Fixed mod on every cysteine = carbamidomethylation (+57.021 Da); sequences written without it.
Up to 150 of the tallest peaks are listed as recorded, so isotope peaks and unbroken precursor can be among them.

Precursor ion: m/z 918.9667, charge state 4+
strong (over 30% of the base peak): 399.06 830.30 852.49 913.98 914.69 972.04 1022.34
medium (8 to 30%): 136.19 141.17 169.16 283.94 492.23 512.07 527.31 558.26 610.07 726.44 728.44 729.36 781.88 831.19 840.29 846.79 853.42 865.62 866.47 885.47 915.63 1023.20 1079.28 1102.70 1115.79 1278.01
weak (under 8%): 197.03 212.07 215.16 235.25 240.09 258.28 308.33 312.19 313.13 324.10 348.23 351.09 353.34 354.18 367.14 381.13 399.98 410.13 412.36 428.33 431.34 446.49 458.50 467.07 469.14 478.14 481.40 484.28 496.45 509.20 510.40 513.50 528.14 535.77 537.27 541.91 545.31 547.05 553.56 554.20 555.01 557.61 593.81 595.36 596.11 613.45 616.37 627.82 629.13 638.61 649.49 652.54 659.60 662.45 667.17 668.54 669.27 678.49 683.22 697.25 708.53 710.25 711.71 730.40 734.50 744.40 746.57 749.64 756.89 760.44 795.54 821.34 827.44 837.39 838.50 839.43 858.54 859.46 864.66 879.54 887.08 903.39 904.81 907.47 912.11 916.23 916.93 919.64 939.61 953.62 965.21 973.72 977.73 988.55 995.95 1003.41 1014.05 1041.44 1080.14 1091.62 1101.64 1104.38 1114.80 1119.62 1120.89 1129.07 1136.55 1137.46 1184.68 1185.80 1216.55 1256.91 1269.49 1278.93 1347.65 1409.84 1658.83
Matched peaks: y6 = 678.49; y10^2 = 558.26; y15^2 = 781.88; y16 = 1658.83; y17^2 = 865.62; y18^2 = 913.98; y18^3 = 610.07; y20^2 = 1022.34; y25^2 = 1278.01; y25^3 = 852.49; y26^3 = 885.47; b3 = 258.28; b6 = 545.31; b8 = 744.40; b11 = 1119.62; b12 = 1216.55; b6-H2O = 527.31; b8-H2O = 726.44; b11-NH3 = 1102.70; Imm-Y = 136.19; b6-H2O+i = 528.14
Top hit: GSITSVQAIYVPADDLTDPAPAASFAHLDATTTLSR, 0.99
Modifications: none
Error: +1.6 ppm
Explained intensity: 26%
Backbone bonds with an ion: 13 of 35
From protein: ATP synthase subunit beta (atpD, A0A1S1P256)
Residues: 311-346
Order not shown by the fragments: G1-I3, T4-V6, Q7-A8, I9-Y10, A13-L16, T17-D18, A22-A26, H27-A30, T31-R36

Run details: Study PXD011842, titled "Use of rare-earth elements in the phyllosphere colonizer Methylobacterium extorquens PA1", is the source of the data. Species: Methylorubrum extorquens PA1. Sample conditions: strain: PA1; material: bacterial cells. Protein digestion was performed with trypsin. How were the spectra acquired? On Orbitrap Fusion, using HCD. Fragment masses are of low resolution, good to about 0.5 m/z.